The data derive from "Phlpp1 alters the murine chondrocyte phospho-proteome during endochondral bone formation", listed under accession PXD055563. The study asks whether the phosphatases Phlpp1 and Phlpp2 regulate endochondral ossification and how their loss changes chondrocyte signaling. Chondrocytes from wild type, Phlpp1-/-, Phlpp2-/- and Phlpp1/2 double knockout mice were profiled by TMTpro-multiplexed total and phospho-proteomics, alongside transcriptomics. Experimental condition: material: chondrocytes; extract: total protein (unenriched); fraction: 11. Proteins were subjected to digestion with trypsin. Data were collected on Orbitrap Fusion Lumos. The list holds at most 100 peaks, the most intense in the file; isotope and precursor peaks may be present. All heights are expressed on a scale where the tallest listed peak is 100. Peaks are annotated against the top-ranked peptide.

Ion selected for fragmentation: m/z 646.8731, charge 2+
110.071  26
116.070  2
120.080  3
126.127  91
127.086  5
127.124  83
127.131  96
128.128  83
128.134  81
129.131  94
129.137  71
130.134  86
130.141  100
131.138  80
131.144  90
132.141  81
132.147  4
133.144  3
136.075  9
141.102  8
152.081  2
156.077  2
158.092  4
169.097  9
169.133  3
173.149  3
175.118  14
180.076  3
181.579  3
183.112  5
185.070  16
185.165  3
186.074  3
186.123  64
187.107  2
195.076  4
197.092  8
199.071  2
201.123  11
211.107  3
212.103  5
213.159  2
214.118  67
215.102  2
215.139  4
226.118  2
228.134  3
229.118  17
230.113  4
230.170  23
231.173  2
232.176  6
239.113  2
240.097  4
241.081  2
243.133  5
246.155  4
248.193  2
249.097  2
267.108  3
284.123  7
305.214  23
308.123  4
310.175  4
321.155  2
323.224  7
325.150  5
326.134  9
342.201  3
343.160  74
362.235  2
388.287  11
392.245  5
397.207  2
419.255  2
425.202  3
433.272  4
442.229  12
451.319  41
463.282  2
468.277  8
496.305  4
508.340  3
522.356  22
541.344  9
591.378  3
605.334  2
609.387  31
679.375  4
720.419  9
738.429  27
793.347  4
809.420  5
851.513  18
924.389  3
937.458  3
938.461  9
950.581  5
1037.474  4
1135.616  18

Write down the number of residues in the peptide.
Peptide length = 9 residues.

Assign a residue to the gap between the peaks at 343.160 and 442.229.
With a residue mass of 99.068, valine (V) matches the gap of 99.069.

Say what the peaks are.
126.127 reporter
127.124 reporter
127.131 reporter
128.128 reporter
128.134 reporter
129.131 reporter
129.137 reporter
130.134 reporter
130.141 reporter
131.138 reporter
131.144 reporter
132.141 reporter
132.147 reporter
133.144 reporter
185.165 internal-VI-CO
186.123 a2
197.092 b2-NH3
201.123 internal-VE-CO
211.107 internal-VE-H2O
213.159 internal-VI
214.118 b2
215.139 internal-IE-CO
229.118 internal-VE
243.133 internal-IE
305.214 cleaved tag
325.150 b3-H2O
326.134 b3-NH3
342.201 internal-EVI
343.160 b3
425.202 b4-NH3
442.229 b4
451.319 y1
522.356 y2
591.378 y3-H2O
609.387 y3
720.419 y4-H2O
738.429 y4
851.513 y5
950.581 y6

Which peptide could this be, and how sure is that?
NVEVIESAK[+304.2071] (0.99)

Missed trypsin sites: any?
No, none.

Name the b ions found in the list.
b2, b3 and b4.

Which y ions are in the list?
y1, y2, y3, y4, y5 and y6.